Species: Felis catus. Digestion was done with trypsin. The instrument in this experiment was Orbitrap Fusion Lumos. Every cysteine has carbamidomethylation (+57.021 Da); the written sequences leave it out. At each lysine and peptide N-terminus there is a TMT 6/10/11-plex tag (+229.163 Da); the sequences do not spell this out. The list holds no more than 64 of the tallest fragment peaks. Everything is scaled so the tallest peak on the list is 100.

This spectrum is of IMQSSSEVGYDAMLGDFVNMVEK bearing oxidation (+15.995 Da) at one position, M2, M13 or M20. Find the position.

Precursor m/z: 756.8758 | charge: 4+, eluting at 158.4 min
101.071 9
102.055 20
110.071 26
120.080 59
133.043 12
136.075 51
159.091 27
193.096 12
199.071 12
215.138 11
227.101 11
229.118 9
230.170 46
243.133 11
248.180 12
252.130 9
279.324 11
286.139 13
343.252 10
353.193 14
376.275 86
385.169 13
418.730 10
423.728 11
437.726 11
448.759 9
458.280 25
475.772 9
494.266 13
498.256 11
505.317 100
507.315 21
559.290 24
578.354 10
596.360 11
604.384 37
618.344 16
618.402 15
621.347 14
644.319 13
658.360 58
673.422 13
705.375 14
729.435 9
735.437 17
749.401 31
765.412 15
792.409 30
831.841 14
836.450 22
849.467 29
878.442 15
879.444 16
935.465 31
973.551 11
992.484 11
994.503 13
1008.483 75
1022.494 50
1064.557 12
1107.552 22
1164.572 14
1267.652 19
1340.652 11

The site is M2, that is, IM(ox)QSSSEVGYDAMLGDFVNMVEK. The assignment to M2 agrees with b3 at 618.344, b5 at 792.409 and b8 at 1107.552, while the assignment to M13 does not. The modification must be on M2, not on M20, to fit b5 at 792.409, y5 at 849.467 and b8 at 1107.552.

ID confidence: almost certain, 99%
Peaks accounted for:
y1 376.275
y2 505.317
y3 604.384
y5 849.467
y9 1267.652
b1 343.252
b3 618.344
b4 705.375
b5 792.409
b6 879.444
b7 1008.483
b8 1107.552
b9 1164.572
int EV 229.118
int EVG 286.139
imm. Q 101.071
imm. E 102.055
imm. F 120.080
imm. Y 136.075
intact tag 230.170